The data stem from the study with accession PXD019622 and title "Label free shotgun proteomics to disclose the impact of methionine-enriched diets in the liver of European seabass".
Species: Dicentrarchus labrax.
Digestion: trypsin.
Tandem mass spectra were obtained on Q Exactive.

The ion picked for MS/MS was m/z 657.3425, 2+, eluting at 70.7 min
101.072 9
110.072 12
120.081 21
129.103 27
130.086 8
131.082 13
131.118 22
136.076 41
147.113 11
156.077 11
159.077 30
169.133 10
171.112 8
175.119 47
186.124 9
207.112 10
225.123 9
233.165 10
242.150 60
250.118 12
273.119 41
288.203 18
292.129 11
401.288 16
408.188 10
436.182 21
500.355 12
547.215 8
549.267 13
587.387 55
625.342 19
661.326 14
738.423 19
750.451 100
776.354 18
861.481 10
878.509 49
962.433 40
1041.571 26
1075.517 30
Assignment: TGNYQYSVILR, 90%
Modified residues: none | Theoretical neutral mass: 1312.6776 Da | Matched intensity: 57% | Cleavages seen: 9 of 10 | Source protein: Translocation protein SEC63 homolog (sec63, A0A8C4DXC7) | Residues whose order the peaks leave open: T1-G2
Labelled peaks: 101.07: imm. Q, 131.08: a2, 136.08: imm. Y, 159.08: b2, 175.12: y1, 273.12: b3, 288.20: y2, 292.13: int. YQ, 401.29: y3, 408.19: a4, 436.18: b4, 500.36: y4, 547.22: b5-NH3, 587.39: y5, 750.45: y6, 861.48: y7-NH3, 878.51: y7, 1041.57: y8